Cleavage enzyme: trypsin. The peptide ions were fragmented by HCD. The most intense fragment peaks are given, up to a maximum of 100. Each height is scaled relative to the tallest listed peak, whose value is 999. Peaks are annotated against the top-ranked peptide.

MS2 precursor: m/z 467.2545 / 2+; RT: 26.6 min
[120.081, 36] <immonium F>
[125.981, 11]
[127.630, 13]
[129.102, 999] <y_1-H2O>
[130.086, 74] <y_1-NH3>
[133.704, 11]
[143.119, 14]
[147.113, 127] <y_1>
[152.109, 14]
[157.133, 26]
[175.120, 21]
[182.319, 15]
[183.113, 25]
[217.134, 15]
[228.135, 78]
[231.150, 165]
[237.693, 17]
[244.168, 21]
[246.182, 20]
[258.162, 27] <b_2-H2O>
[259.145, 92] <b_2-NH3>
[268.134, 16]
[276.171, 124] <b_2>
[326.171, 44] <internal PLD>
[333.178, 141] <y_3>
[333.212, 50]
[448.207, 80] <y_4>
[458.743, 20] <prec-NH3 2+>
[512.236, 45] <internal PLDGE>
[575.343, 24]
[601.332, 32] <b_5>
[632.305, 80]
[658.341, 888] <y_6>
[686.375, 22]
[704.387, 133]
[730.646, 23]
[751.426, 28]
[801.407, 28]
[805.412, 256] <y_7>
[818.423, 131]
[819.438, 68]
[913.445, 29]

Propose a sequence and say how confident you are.
KFPLDGEK
ID confidence: firm